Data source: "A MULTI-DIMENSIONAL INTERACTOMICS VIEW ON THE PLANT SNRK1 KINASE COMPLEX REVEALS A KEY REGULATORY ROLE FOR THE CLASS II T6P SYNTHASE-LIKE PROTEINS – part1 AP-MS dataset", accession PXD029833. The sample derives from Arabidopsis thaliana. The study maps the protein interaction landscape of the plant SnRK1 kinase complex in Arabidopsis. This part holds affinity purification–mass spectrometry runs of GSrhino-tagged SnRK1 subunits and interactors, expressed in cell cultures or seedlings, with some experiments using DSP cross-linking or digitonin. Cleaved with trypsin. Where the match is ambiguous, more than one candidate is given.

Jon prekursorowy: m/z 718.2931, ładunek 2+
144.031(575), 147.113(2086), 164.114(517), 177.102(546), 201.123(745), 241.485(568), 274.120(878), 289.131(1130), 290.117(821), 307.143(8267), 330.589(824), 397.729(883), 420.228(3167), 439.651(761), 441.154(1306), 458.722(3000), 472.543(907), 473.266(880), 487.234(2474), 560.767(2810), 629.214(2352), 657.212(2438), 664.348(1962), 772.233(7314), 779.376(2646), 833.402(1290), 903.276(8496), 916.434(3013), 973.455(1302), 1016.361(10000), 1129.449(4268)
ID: C[+39.9949]GDFGHDMILC[+57.0215]K [likely, 70%]
Precursor neutral mass: 1434.572 Da
Assigned peaks: 1016.361 b9; 903.276 b8; 307.143 y2; 772.233 b7; 1129.449 b10; 420.228 y3; 916.434 y7; 458.722 y7 2+; 560.767 y9 2+; 779.376 y6; 487.234 y8 2+; 657.212 b6; 629.214 a6; 147.113 y1; 664.348 y5; 441.154 int. GHDM; 973.455 y8; 289.131 y2-H2O; 274.120 int. LC[+57.0215]; 290.117 y2-NH3